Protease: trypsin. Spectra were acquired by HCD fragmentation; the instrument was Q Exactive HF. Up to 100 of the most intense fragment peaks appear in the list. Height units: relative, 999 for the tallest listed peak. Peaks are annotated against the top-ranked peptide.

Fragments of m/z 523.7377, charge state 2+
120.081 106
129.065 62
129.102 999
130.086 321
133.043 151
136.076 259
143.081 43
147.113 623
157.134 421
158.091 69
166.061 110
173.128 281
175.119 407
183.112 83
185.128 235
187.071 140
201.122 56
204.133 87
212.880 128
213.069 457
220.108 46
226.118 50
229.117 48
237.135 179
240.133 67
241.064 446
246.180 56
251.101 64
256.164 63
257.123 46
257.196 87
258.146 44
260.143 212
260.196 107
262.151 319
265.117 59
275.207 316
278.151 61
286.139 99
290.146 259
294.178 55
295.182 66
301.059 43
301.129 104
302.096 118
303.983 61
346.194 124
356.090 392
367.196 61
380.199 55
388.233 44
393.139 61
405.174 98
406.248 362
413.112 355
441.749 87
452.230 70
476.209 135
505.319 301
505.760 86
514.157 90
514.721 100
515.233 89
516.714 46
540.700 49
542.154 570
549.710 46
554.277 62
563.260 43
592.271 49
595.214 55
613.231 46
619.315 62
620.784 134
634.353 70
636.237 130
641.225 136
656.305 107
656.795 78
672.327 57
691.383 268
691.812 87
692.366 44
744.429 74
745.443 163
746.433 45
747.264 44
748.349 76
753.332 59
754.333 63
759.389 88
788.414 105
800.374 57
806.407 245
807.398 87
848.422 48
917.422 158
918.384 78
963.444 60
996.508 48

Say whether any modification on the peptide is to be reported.
Yes, namely cyclised carbamidomethylation on C1.

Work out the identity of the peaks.
y1-H2O	129.102
y1-NH3	130.086
y1	147.113
a2	213.069
b2	241.064
y2-H2O	257.196
y2	275.207
internal-GEV	286.139
internal-DGE	302.096
y6++	346.194
b3	356.090
y3	406.248
b4	413.112
y8++	452.230
y4	505.319
a5	514.157
b5	542.154
a6	613.231
y5	634.353
b6	641.225
y6	691.383
y7	806.407

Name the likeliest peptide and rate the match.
{"C(pyrocam)PDGEVMKK": "90%"}

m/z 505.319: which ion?
The peak at m/z 505.319 belongs to y4, i.e. the last 4 residues (VMKK), charge 1+.

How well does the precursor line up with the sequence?
theoretical_mz=523.7359; error=+3.4 ppm.

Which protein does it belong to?
CCN family member 2 (CCN2, P29279), residues 307 to 315.

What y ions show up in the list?
y1, y2, y3, y4, y5, y6, y7 and y8.